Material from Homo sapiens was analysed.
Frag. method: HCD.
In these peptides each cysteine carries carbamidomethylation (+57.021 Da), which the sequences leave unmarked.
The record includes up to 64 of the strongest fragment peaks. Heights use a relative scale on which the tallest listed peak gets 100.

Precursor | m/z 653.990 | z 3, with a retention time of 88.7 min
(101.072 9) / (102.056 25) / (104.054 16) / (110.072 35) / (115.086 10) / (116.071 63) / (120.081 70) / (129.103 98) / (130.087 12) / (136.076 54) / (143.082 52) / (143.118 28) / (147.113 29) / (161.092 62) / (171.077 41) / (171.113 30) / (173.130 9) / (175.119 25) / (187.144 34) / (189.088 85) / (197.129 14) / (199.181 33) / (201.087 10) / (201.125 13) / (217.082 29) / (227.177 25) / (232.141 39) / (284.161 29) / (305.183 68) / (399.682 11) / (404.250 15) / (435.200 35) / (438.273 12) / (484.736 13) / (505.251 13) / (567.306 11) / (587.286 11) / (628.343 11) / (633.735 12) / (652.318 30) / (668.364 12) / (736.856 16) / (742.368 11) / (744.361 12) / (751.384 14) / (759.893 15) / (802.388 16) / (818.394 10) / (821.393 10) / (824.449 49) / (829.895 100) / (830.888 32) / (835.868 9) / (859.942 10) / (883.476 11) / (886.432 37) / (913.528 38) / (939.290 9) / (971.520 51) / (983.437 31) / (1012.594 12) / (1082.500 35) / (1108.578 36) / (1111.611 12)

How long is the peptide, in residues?
18 residues.

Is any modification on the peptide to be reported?
No, there is none to report.

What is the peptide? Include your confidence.
STIGESNYHFGVTYVGTK (fairly high, 90%)

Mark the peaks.
147.113 [y1], 305.183 [y3], 404.250 [y4], 567.306 [y5], 284.161 [y5++], 668.364 [y6], 824.449 [y8], 971.520 [y9], 1108.578 [y10], 736.856 [y13++], 829.895 [y15++], 886.432 [y16++], 189.088 [b2], 129.103 [y1-H2O], 130.087 [y1-NH3], 116.071 [y2-NH3++], 821.393 [y15-NH3++], 171.077 [b2-H2O], 161.092 [a2], 143.118 [int(IG-CO)], 171.113 [int(IG)], 173.130 [int(VT-CO)], 201.125 [int(VT)], 217.082 [int(ES)], 102.056 [immonium E], 110.072 [immonium H], 120.081 [immonium F], 136.076 [immonium Y]

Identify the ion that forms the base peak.
The ion at m/z 829.895 is y15++, corresponding to the last 15 residues (GESNYHFGVTYVGTK), charge 2+.

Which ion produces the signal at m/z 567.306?
The ion observed at m/z 567.306 is y5. It represents the last 5 residues (YVGTK), charge 1+.